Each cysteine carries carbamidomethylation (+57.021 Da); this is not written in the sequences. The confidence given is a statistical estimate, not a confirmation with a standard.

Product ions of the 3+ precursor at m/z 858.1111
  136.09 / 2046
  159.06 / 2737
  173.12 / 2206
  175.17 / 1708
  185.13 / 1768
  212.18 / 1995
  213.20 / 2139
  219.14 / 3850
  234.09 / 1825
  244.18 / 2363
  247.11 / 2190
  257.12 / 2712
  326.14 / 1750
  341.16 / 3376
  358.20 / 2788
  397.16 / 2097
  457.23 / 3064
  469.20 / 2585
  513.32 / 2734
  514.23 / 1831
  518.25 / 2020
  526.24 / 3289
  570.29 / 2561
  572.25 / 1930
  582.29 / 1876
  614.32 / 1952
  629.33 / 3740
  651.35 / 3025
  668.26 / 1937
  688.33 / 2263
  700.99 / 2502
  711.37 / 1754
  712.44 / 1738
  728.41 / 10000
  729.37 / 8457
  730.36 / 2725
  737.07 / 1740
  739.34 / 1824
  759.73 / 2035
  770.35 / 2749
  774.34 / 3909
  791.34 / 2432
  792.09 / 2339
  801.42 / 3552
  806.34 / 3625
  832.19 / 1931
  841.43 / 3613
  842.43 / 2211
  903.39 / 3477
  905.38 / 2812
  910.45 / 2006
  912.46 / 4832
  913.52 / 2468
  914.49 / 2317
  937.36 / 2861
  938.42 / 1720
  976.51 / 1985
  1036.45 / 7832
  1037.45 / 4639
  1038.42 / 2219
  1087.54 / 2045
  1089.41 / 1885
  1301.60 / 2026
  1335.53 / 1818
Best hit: NFFDLHYVPSNLNVAIVGDVNPK 0.99
Mods: none | Precursor error: -0.3 ppm | Explained intensity: 39% | Bond coverage: 11 of 22 | From protein: Peptidase M16-like (Tery_2773, Q110W8) | Protein's organism: Trichodesmium erythraeum
Ion assignments: imm. Y 136.09, a2 234.09, y2 244.18, y3-17 341.16, y3 358.20, y4 457.23, b7(2+) 469.20, y5 572.25, y6 629.33, y7-17 or y14-18(2+) 711.37, y7 728.41, b6 774.34, y8 841.43, y8+i 842.43, y9 912.46, y9+i 913.52, b7 937.36, b7+i 938.42, b8 1036.45, b8+i 1037.45

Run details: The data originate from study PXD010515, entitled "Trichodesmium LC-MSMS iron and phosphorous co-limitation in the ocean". Organism(s): Trichodesmium erythraeum IMS101. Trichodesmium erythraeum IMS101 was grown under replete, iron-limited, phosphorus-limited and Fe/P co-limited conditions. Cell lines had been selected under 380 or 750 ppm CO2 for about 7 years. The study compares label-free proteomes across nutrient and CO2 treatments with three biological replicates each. Proteins were digested with trypsin. Data were collected on Orbitrap Fusion. Expect fragment mass errors of up to 0.5 m/z.